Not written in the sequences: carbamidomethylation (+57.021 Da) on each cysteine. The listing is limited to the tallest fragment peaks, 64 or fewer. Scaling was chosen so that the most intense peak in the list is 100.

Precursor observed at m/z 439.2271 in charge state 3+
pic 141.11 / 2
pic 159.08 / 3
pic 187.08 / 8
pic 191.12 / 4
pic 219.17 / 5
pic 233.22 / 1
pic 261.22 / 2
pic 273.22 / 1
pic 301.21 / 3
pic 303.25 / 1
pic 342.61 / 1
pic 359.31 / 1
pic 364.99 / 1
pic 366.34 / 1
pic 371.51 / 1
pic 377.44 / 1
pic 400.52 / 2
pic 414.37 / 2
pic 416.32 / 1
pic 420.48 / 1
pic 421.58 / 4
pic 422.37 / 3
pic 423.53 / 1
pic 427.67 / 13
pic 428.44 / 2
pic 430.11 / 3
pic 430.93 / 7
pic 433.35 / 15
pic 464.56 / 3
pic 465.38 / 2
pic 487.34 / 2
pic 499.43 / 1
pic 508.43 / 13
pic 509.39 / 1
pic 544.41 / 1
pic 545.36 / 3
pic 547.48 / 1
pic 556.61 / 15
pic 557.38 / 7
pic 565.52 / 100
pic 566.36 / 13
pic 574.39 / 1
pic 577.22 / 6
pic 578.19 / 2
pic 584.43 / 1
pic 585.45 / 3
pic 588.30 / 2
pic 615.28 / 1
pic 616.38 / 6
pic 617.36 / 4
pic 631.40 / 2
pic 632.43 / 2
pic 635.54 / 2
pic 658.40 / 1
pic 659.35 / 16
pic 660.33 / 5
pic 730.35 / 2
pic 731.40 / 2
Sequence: GENSEAIAHLFK (0.99)
Mods: none
Calculated monoisotopic mass: 1314.6568 Da
Precursor neutral mass: 1314.659 Da
Order not shown by the fragments: G1-E2, S4-E5, A6-F11
Assigned peaks:
* 159.08 = a2
* 187.08 = b2
* 301.21 = b3
* 400.52 = y7 2+
* 433.35 = p-H2O 3+
* 508.43 = y9 2+
* 556.61 = y10-H2O 2+ or y10-NH3 2+
* 565.52 = y10 2+
* 585.45 = b11 2+

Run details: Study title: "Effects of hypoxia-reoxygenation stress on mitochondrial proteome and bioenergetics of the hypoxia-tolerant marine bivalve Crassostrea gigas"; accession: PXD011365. Sample from Magallana gigas. Gill mitochondria isolated; total proteins separated by 1D PAGE and in-gel trypsin digested (LTQ Orbitrap Classic), or phosphoproteins enriched with Pro-Q Diamond, short 1D PAGE cleanup, in-gel digestion, StageTips; C18 nanoLC, data-dependent CID MS/MS on LTQ Orbitrap Velos. Sample conditions: material: gill mitochondria; extract: phosphoprotein-enriched mitochondrial proteins. Protein cleavage by trypsin. Fragment masses are of low resolution, good to about 0.5 m/z.